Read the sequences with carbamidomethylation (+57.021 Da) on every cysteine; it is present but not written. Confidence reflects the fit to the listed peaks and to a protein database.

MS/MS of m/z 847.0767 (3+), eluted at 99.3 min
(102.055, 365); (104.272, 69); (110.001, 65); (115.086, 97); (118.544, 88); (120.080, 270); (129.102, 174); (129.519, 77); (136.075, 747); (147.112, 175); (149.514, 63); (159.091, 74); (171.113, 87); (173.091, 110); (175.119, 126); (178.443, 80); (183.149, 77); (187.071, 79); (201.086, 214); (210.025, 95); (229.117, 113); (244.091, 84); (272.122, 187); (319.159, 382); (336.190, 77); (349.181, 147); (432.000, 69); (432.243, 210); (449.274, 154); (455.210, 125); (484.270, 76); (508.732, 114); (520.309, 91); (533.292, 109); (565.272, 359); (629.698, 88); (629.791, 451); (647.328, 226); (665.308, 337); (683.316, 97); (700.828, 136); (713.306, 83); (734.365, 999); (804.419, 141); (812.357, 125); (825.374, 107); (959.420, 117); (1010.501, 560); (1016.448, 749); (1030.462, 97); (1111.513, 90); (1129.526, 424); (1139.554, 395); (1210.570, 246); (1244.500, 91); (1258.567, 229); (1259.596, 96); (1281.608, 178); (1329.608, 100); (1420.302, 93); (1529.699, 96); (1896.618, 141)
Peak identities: [(147.11, "y1"), (319.16, "y3"), (432.24, "y4"), (533.29, "y5"), (647.33, "y6"), (734.37, "y7"), (1010.50, "y9"), (1139.55, "y10"), (1210.57, "y11"), (1281.61, "y12"), (683.32, "b6"), (812.36, "b7"), (959.42, "b8"), (1016.45, "b9"), (1129.53, "b10"), (1258.57, "b11"), (1329.61, "b12"), (1529.70, "b14"), (129.10, "y1-H2O"), (665.31, "b6-H2O"), (1111.51, "b10-H2O"), (171.11, "int. GI"), (173.09, "int. EA-CO"), (201.09, "int. EA"), (229.12, "int. DL"), (272.12, "int. EAA"), (455.21, "int. PDLE"), (102.06, "imm. E"), (120.08, "imm. F"), (136.08, "imm. Y")]
Putative IDs:
* VPDLEEEFGIEAAEYLSNTIGDK - strong
* PVDLEEEFGIEAAEYLSNTIGDK - very weak
The order of two neighbouring residues is in doubt.
PTMs: none | Chemical formula: C112H171N25O42 | Monoisotopic mass: 2538.2013 Da | Explained intensity: 69% | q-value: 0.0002

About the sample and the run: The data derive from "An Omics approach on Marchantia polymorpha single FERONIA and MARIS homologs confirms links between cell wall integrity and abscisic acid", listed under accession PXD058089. This sample is of Marchantia polymorpha origin. Sample details: run type: fraction series; material: thallus with rhizoids; pooled conditions: Tak-1, Tak-2, Mpfer-1, Mpmri-1; extract: strong cation exchange fractionation; fraction: SCX fraction 5. Proteins were subjected to digestion with trypsin. These are HCD spectra acquired on Q Exactive Plus.